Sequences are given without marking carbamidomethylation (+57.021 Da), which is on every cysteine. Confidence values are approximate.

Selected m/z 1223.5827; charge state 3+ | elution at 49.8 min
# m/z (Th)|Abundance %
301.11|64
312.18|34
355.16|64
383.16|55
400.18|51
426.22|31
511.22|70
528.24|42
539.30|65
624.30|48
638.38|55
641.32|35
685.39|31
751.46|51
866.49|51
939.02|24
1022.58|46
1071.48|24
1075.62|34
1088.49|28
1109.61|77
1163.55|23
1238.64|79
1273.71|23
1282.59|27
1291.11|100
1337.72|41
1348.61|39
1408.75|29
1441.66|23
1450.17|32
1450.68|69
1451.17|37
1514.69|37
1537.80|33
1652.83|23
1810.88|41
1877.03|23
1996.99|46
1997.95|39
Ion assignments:
ion	m/z
y2 +HR	312.18
y3 +N	426.22
y4 +L	539.30
y5 +V	638.38
y6 +I	751.46
y7 +D	866.49
y9 +GV	1022.58
y10 +S	1109.61
y11 +E	1238.64
y12 +V	1337.72
y13 +A	1408.75
y14 +E	1537.80
y15 +D	1652.83
y17 +GT	1810.88
y22²⁺	1163.55
y25²⁺ +PSA	1291.11
y28²⁺ +GFN	1450.17
y29²⁺ +E	1514.69
b3 +QGD	301.11
b4 +V	400.18
b5 +Q	528.24
b6 +I	641.32
b10	1088.49
y25-NH3²⁺	1282.59
y28-NH3²⁺	1441.66
b4-NH3	383.16
b5-NH3	511.22
b6-NH3	624.30
b10-NH3	1071.48
y28²⁺+i	1450.68
Best match: QGDVQIEGFNPSAEEAGEGTDEAVESGVDIVLNHR, probability 0.99
Mods: none; Monoisotopic mass: 3667.6874 Da; Error: +10.6 ppm; Matched intensity: 79%; Backbone bonds with an ion: 21 of 34; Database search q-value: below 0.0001; Order taken from the database: Q1-D3, G8-N10, P11-A13, E14-E18, G19-T20, G27-V28, H34-R35

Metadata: Proteolytic enzyme: trypsin. Data acquired on Q Exactive HF.